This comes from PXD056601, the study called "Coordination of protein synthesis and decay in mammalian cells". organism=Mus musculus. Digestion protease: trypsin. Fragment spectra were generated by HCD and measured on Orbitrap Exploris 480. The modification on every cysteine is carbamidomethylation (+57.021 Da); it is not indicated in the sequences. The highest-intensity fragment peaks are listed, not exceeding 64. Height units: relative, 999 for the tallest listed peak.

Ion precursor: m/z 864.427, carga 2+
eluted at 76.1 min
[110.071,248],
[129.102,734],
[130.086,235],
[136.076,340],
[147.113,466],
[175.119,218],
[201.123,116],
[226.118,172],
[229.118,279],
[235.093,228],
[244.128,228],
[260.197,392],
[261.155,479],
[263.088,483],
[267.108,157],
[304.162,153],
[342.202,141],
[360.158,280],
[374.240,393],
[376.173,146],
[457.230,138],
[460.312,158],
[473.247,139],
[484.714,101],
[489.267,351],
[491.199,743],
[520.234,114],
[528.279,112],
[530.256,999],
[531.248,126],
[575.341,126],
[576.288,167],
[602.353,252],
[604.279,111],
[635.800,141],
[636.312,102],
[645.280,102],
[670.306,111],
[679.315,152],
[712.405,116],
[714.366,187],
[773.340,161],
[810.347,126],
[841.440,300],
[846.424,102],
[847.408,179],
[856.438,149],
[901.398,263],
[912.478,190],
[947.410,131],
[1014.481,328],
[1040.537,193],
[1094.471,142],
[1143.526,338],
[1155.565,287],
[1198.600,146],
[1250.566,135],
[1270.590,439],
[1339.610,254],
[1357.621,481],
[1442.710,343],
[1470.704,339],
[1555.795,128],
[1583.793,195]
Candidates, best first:
* IDLDKELQQDPEER, probability 99%
Modified residues: none; Formula: C72H118N20O29; Monoisotopic mass: 1726.8374 Da; Taxon: Mus musculus; Neutral mass: 1726.839 Da
Annotated peaks:
- y4, 530.256
- y9, 1143.526
- y8, 1014.481
- b2, 229.118
- y7, 901.398
- y1, 175.119
- b6, 714.366
- y6, 773.340
- y2, 304.162
- b10, 1198.600
- b3, 342.202
- b4, 457.230
- a2, 201.123
- y10++, 636.312
- y5, 645.280
Looks chimeric with: GEYQGVFHCAMETAK, charge 2, m/z 864.38; its peaks: y1 147.113, y7 810.347, y8 947.410, y9 1094.471, y11 1250.566